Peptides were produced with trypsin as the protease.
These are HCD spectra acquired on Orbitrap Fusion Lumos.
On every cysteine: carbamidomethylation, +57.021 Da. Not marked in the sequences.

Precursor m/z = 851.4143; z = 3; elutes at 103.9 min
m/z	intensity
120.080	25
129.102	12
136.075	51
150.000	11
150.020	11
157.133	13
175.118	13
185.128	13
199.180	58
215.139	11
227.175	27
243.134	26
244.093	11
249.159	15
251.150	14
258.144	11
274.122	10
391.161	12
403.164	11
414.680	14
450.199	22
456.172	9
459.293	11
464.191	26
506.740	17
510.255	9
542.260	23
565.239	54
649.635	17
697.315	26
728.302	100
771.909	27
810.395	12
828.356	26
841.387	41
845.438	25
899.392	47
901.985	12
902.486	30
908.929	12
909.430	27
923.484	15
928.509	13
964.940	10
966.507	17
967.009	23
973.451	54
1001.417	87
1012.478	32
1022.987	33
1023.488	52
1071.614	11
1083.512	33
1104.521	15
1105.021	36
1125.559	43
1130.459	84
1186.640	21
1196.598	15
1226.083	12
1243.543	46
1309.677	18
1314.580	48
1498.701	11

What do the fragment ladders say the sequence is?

Precursor m/z 851.4143, charge 3+, neutral mass 2551.221 Da.

y ladder, read from the C-terminal end, beginning with water plus a proton (19.018):
y1 175.118: +156.100 = R
y3 464.191: +289.073 = tentatively C(+57.02) + E, order unknown
y4 565.239: +101.048 = T
y5 728.302: +163.063 = Y
y6 841.387: +113.085 = L/I
y7 1001.417: +160.030 = C(+57.02)
y8 1130.459: +129.042 = E
y9 1243.543: +113.084 = L/I
y10 1314.580: +71.037 = A
y12 1498.701: +184.121 = tentatively A + L/I, order unknown
End of the y ladder to MH+: 1053.53 = a gap of unknown composition

b ladder, starting at 1.007 for a proton, read from the N-terminus:
b2 227.175: +226.168 = possibly L/I + L/I
b(n) 810.395: +583.220 = a gap of unknown composition
b(n) 923.484: +113.089 = L/I
b(n) 1125.559: +202.075 = tentatively A + M, or D + S, order unknown
b(n) 1309.677: +184.118 = tentatively A + L/I, order unknown

Joining the ladders at b 923.484 and y 1498.701: 131.05 = M
Joining the ladders at b 1125.559 and y 1498.701: 71.02 = A
Joining the ladders at b 1125.559 and y 1314.580: 113.10 = L/I

So far the sequence reads <gap 226.168><gap 583.220>LMALALECLYT<gap 289.073>R, with masses in place of the unread parts. Leu and Ile weigh the same, so both are written L.

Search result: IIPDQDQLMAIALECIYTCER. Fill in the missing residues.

II accounts for the 226.168 gap (calc. 226.168).
PDQDQ accounts for the 583.220 gap (calc. 583.224).
C(cam)E accounts for the 289.073 gap (calc. 289.073).
Whole peptide: calculated 2551.212 Da, measured 2551.221.

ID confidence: very strong
Matched peaks: {"175.118": "y1 +R", "464.191": "y3 +CE", "565.239": "y4 +T", "728.302": "y5 +Y", "841.387": "y6 +I", "1001.417": "y7 +C", "1130.459": "y8 +E", "1243.543": "y9 +L", "1314.580": "y10 +A", "1498.701": "y12 +AI", "227.175": "b2 +II", "810.395": "b7", "923.484": "b8 +L", "1125.559": "b10 +MA", "1309.677": "b12 +IA", "199.180": "a2", "157.133": "int(AI-28)", "185.128": "int(AI)", "215.139": "int(LE-28)", "243.134": "int(LE)", "244.093": "int(DQ)", "274.122": "int(CI)", "403.164": "int(LEC)", "456.172": "int(PDQD)", "697.315": "int(PDQDQL)", "136.075": "imm(Y)"}